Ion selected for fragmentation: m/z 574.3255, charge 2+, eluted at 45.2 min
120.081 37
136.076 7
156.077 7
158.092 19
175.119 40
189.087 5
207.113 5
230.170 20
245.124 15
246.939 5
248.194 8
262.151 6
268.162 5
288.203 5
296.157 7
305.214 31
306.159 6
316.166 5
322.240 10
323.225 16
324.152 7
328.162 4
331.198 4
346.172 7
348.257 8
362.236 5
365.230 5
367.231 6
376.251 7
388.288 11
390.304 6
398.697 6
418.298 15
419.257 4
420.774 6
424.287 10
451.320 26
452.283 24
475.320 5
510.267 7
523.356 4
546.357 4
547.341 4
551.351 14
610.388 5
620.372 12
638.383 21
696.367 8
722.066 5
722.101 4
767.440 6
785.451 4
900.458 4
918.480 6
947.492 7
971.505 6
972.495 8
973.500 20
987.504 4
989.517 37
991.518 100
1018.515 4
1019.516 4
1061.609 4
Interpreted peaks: y1 at 175.119, y2 at 262.151, y4 at 510.267, y6 at 696.367, b1 at 452.283, b2 at 551.351, b3 at 638.383, b4 at 785.451, y1-17 at 158.092, y2-17 at 245.124, y3-17 at 346.172, b3-18 at 620.372, b4-18 at 767.440, a1 at 424.287, a2 at 523.356, a3 at 610.388, imm F at 120.081, intact tag at 305.214
Match: [TMTpro]-FVSFTSR [0.98]
Modified residues: a TMTpro tag on the N-terminus
Elemental formula: C47[13C]7H83N11[15N]2O14
Calculated monoisotopic mass: 1146.6358 Da
Precursor mass error: +0.6 ppm
Matched intensity: 37%
Cleavages seen: 6 of 6
Precursor neutral mass: 1146.636 Da

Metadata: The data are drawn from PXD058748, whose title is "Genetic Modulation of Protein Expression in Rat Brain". The biological source of the sample is Rattus norvegicus. Proteins were cut into peptides with trypsin. Instrument: Orbitrap Fusion, HCD.